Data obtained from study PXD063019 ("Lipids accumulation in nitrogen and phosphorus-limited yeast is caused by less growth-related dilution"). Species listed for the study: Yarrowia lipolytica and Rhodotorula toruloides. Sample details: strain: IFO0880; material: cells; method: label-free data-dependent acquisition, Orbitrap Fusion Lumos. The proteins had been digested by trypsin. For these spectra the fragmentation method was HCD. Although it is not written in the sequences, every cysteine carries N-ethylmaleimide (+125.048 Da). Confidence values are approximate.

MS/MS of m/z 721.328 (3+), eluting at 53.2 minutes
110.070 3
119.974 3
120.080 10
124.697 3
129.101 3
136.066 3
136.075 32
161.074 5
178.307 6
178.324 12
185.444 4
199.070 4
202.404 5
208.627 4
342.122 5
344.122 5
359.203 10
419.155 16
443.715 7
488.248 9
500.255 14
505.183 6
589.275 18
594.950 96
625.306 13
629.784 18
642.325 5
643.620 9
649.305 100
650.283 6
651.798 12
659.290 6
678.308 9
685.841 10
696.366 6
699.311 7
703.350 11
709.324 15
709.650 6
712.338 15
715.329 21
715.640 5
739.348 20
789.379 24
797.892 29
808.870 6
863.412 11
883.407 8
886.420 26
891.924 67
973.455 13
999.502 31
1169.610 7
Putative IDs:
#1 ESYGM(ox)HASNGILFNHESPR [high]
Mods: oxidation on M5 | Elemental formula: C92H136N28O31S | Matched intensity: 70% | Backbone bonds with an ion: 12 of 18 | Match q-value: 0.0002
Assigned peaks: {"359.203": "y3", "488.248": "y4", "625.306": "y5", "739.348": "y6", "886.420": "y7", "443.715": "y7^2", "999.502": "y8", "500.255": "y8^2", "1169.610": "y10", "642.325": "y11^2", "685.841": "y12^2", "863.412": "y15^2", "891.924": "y16^2", "594.950": "y16^3", "973.455": "y17^2", "649.305": "y17^3", "883.407": "y16-NH3^2", "199.070": "b2-H2O", "419.155": "b4-H2O", "629.784": "b12-H2O^2", "715.329": "prec-H2O^3", "342.122": "GM(ox)H internal", "110.070": "H immonium", "120.080": "F immonium", "136.075": "Y immonium"}